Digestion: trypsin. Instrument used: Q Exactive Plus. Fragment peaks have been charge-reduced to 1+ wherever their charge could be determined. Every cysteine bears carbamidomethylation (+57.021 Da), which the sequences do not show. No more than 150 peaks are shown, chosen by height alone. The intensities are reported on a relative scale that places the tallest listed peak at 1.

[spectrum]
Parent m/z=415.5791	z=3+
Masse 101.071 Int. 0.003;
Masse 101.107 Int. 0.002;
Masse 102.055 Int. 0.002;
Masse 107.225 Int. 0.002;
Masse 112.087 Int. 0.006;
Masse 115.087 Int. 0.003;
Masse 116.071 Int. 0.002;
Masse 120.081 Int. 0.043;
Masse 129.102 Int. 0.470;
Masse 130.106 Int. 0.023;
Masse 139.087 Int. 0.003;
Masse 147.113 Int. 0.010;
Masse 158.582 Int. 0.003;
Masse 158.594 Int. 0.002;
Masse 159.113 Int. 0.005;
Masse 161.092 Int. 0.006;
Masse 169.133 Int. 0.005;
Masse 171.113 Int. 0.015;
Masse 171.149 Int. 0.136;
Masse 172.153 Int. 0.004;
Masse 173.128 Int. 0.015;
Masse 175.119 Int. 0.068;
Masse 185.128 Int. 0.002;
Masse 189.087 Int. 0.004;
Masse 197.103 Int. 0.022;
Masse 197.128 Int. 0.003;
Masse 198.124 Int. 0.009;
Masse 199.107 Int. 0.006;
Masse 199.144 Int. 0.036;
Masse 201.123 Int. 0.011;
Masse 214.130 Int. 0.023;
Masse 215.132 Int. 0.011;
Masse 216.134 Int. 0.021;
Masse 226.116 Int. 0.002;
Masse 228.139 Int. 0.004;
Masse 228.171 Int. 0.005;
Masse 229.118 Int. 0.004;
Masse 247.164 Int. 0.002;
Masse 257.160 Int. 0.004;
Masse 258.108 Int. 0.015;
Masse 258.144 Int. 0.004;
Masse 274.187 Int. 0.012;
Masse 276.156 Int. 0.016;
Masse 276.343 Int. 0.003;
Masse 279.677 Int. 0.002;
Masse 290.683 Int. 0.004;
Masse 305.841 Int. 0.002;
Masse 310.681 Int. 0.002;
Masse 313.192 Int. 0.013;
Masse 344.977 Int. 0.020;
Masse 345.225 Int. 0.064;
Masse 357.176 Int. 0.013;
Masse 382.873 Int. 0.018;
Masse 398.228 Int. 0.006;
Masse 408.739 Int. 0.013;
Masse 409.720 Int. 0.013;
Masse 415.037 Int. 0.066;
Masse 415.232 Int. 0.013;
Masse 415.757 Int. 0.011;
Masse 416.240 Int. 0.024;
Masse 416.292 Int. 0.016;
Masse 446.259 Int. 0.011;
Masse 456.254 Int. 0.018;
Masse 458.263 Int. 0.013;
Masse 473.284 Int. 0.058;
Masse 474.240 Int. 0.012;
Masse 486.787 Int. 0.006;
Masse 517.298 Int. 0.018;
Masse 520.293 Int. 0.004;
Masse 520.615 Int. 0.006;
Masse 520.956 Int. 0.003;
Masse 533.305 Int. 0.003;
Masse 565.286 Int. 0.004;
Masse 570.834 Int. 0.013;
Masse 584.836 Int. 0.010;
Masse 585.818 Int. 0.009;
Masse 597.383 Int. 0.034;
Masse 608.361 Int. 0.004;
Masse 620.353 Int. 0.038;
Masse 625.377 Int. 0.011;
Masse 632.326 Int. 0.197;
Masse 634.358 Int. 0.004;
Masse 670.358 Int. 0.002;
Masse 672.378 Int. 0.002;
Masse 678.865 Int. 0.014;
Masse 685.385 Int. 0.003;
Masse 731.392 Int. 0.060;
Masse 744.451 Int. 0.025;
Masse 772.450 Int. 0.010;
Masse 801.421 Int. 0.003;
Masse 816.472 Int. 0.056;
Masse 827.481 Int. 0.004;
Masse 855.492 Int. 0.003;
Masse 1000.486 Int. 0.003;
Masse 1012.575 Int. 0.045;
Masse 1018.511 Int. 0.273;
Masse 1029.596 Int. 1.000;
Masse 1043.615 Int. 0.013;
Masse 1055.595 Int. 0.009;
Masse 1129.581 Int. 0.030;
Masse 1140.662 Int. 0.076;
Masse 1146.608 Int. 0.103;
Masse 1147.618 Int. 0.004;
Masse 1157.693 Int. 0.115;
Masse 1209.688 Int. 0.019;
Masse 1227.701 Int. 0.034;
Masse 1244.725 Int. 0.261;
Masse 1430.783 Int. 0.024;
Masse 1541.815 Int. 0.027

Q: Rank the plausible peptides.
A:
* SKGRPVFQAVR (0.99)

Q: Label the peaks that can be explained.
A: 101.071 is imm Q, 101.107 is imm K, 112.087 is imm R-NH3, 120.081 is imm F, 169.133 is int PV-CO, 171.113 is int AV, 175.119 is y1, 197.128 is int PV, 198.124 is b2-H2O, 199.107 is b2-NH3, 214.130 is int GR, 216.134 is b2, 257.160 is y2-NH3, 274.187 is y2, 310.681 is y5++, 313.192 is b6++, 345.225 is y3, 408.739 is y7++, 456.254 is y4-NH3, 473.284 is y4, 486.787 is y8++, 570.834 is y10-NH3++, 597.383 is a6, 620.353 is y5, 625.377 is b6, 744.451 is a7, 772.450 is b7, 816.472 is y7, 1012.575 is y9-NH3, 1029.596 is y9, 1140.662 is y10-NH3, 1157.693 is y10, 1244.725 is prec

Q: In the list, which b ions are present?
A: b2, b6 and b7.

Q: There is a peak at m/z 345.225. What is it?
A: It is y3 at m/z 345.225: the last 3 residues (AVR), charge 1+.

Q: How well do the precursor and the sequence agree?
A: Error in ppm: +0.4 (calculated m/z 415.5789).

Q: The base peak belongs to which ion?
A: The identity of the m/z 1029.596 peak is y9: the last 9 residues (GRPVFQAVR), charge 1+.